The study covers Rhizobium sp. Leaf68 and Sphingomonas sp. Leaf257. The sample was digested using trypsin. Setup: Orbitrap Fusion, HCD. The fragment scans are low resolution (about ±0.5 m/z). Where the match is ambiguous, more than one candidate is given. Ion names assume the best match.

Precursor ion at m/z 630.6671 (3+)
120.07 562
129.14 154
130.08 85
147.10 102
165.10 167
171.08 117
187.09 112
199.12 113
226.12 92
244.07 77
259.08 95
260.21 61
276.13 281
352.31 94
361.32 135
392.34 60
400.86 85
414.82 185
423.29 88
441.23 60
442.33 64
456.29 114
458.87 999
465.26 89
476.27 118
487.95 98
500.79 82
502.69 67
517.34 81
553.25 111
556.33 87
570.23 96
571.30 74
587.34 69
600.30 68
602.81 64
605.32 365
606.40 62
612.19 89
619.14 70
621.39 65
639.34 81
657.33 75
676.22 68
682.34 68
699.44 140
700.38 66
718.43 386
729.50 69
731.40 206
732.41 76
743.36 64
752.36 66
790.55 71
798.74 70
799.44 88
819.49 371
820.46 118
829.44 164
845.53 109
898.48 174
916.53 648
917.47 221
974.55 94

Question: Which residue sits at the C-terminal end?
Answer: K, lysine.

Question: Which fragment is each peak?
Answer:
| m/z | ion |
|---|---|
| 458.87 | y8++ |
| 916.53 | y8 |
| 120.07 | F immonium |
| 718.43 | y6 |
| 819.49 | y7 |
| 605.32 | y5 |
| 276.13 | b2 |
| 917.47 | y8 isotope |
| 731.40 | b6 |
| 898.48 | y8-H2O |
| 129.14 | y1-H2O |
| 361.32 | y3 |
| 476.27 | y4 |
| 820.46 | y7 isotope |
| 845.53 | b7 |
| 147.10 | y1 |
| 487.95 | b8++ |
| 259.08 | b2-NH3 or b4++ |
| 974.55 | b8 |
| 423.29 | b7++ |
| 517.34 | b4 |
| 732.41 | b6 isotope |
| 606.40 | y5 isotope |

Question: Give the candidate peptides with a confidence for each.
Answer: {"FQKIDVNEPTIEDTIK": "99%"}

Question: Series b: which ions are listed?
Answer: b2, b4, b6, b7 and b8.

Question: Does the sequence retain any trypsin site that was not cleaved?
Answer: No cut occurred after K3, so the count is 1.

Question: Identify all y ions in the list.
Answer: y1, y3, y4, y5, y6, y7 and y8.

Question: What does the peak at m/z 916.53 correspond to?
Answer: Assignment for m/z 916.53: y8, i.e. the last 8 residues (PTIEDTIK), charge 1+.